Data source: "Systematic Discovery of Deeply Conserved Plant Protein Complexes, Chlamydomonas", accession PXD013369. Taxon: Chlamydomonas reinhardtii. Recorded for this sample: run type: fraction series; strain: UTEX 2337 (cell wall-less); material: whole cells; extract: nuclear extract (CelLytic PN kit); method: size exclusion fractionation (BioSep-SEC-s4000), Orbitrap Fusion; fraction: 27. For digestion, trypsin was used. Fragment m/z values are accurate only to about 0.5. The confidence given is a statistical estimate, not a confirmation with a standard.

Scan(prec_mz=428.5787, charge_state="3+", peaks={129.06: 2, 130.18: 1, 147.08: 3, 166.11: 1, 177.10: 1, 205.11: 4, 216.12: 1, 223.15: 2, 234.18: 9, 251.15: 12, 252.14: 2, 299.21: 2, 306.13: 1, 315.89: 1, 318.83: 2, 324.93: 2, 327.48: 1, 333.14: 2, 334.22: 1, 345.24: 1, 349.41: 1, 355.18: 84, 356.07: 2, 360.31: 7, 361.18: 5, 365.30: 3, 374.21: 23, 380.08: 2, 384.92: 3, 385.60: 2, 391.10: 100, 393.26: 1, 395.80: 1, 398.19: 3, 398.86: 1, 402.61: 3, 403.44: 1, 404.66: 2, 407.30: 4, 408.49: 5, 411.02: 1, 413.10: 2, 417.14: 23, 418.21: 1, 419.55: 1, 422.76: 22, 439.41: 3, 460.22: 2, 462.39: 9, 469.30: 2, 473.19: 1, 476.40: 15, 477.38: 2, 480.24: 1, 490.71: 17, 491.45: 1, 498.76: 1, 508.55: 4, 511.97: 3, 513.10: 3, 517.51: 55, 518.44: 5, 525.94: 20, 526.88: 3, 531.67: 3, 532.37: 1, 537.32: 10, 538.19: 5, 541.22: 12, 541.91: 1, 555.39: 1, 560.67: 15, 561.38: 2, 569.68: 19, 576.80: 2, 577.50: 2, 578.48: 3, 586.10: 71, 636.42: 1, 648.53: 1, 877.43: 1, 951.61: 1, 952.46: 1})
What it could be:
1. LHRPGSVGFVSK, probability 99%
Molecular formula: C58H94N18O15
Matched intensity: 59%
Bonds covered: 9 of 11
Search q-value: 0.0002
Protein: ATP citrate synthase (CHLRE_02g088600v5, A0A2K3E135)
Organism: Chlamydomonas reinhardtii
Neutral mass: 1282.714 Da
Residues whose order the peaks leave open: P4-G5, G8-F9
Fragment annotation:
* 129.06 = y1-H2O
* 147.08 = y1
* 234.18 = y2
* 251.15 = b2
* 324.93 = b6(2+)
* 365.30 = b7-H2O(2+)
* 374.21 = b7(2+)
* 391.10 = y8(2+) or y11(3+)
* 407.30 = b3
* 422.76 = precursor-H2O(3+)
* 439.41 = y9(2+)
* 462.39 = y4-H2O
* 476.40 = b9(2+)
* 517.51 = y10(2+)
* 525.94 = b10(2+)
* 537.32 = y5
* 538.19 = y5 M+1
* 561.38 = b5
* 569.68 = b11(2+)
* 586.10 = y11(2+)